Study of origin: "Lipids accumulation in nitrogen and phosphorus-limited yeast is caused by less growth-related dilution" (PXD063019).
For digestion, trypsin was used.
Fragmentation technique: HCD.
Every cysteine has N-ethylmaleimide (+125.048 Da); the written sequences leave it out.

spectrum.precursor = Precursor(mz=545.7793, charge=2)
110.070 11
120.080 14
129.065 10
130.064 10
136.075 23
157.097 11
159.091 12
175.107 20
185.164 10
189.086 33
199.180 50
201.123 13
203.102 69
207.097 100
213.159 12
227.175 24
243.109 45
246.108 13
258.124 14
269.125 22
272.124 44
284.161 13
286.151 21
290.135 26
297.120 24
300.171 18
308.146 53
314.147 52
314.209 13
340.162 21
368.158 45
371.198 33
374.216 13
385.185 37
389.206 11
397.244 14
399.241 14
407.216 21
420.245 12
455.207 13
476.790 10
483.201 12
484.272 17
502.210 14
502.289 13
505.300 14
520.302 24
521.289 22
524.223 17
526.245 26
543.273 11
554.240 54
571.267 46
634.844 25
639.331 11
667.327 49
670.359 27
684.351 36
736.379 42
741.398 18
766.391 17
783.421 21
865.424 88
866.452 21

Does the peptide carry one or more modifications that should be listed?
No, there is none to report.

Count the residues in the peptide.
It contains 11 residues.

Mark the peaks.
207.097: y2 +TS, 308.146: y3 +T, 407.216: y4 +V, 520.302: y5 +I, 129.065: b2 +AG, 243.109: b3 +N, 314.147: b4 +A, 385.185: b5 +A, 571.267: b6 +W, 684.351: b7 +I, 783.421: b8 +V, 189.086: y2-H2O, 290.135: y3-H2O, 389.206: y4-H2O, 502.289: y5-H2O, 297.120: b4-NH3, 368.158: b5-NH3, 554.240: b6-NH3, 667.327: b7-NH3, 766.391: b8-NH3, 866.452: b9-H2O, 286.151: a4, 543.273: a6, 175.107: TT-CO internal, 185.164: IV-CO internal, 201.123: VT internal, 203.102: TT internal, 213.159: IV internal, 258.124: AW internal, 300.171: WI internal, 314.209: IVT internal, 399.241: WIV internal, 159.091: Imm-W

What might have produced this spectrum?
AGNAAWIVTTS, near certain

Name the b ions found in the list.
b2, b3, b4, b5, b6, b7 and b8.